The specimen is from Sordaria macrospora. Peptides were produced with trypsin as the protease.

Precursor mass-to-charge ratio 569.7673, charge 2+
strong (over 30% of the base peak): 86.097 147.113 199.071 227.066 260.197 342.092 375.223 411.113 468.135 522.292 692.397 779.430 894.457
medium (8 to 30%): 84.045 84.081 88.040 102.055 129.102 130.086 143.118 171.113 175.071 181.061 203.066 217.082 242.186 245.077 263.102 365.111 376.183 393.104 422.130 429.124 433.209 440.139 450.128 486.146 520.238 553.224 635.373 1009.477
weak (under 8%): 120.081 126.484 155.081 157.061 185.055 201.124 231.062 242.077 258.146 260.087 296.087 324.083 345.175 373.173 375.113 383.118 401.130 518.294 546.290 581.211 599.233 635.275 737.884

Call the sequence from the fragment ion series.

With a charge of 2+, the precursor at m/z 569.7673 amounts to 1137.520 Da as a neutral molecule.

y ions, from the C-terminus, starting at water plus a proton (19.018):
y1 147.113: +128.095 = K
y2 260.197: +113.084 = L/I
y3 375.223: +115.026 = D
y4 522.292: +147.069 = F
y5 635.373: +113.081 = L/I
y6 692.397: +57.024 = G
y7 779.430: +87.033 = S
y8 894.457: +115.027 = D
y9 1009.477: +115.020 = D
From the last y ion to the intact peptide (MH+): 129.05 = E

Record: peptide EDDSGIFDIK, matched; mass 1137.519 Da, calculated. Caveat: nothing in these steps tells L from I.

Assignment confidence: high, 99%
Identified fragments: 84.05 = imm. E-H2O; 84.08 = imm. K-NH3; 86.10 = imm. L/I; 88.04 = imm. D; 102.06 = a1; 120.08 = imm. F; 129.10 = y1-H2O; 130.09 = y1-NH3; 143.12 = internal-GI-CO; 147.11 = y1; 171.11 = internal-GI; 175.07 = internal-DS-CO; 185.06 = internal-DS-H2O; 203.07 = internal-DS; 217.08 = a2; 227.07 = b2-H2O; 231.06 = internal-DD; 242.08 = internal-DSG-H2O; 242.19 = y2-H2O; 245.08 = b2; 258.15 = internal-SGI; 260.09 = internal-DSG; 260.20 = y2; 263.10 = internal-FD; 342.09 = b3-H2O; 373.17 = internal-DSGI; 375.11 = internal-DDSG; 375.22 = y3; 376.18 = internal-IFD; 429.12 = b4-H2O; 433.21 = internal-GIFD; 486.15 = b5-H2O; 522.29 = y4; 599.23 = b6-H2O; 635.37 = y5; 692.40 = y6; 779.43 = y7; 894.46 = y8; 1009.48 = y9